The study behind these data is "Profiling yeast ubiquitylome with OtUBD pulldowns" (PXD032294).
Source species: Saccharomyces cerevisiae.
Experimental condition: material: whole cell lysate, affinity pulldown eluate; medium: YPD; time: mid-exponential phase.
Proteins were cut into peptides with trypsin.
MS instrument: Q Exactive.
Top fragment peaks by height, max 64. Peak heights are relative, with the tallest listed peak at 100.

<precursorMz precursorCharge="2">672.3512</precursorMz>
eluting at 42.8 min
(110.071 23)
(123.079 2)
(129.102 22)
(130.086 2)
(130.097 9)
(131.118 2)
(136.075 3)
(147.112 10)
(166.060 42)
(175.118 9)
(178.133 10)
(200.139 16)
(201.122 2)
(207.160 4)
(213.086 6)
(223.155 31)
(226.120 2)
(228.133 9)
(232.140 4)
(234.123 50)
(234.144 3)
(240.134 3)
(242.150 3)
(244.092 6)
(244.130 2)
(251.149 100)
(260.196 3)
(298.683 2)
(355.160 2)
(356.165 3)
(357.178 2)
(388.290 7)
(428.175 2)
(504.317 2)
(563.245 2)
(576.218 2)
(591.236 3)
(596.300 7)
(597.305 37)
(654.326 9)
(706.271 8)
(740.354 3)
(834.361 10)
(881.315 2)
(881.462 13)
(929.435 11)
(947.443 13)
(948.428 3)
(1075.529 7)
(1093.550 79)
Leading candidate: LHPDTNYDKIK (firm, 99%)
Formula: C60H94N16O19
Calculated mass: 1342.6881 Da
Mass error: -0.2 ppm
Bonds covered: 5 of 10
From protein: Arrestin-related trafficking adapter 6 (ALY1, P36117)
Residues: 473-483
Species: Saccharomyces cerevisiae
Measured neutral mass: 1342.688 Da
Residues the ladder does not order: L1-H2, P3-D4, T5-D8
Assignments: [(251.149, "b2+"), (1093.550, "y9+"), (223.155, "a2+"), (110.071, "imm H"), (129.102, "y1-H2O+"), (881.462, "y7+"), (147.112, "y1+"), (388.290, "y3+"), (1075.529, "y9-H2O+"), (213.086, "internal-PD"), (136.075, "imm Y"), (591.236, "internal-PDTNY"), (260.196, "y2+"), (428.175, "internal-PDTN"), (130.086, "y1-NH3+"), (244.130, "internal-DK")]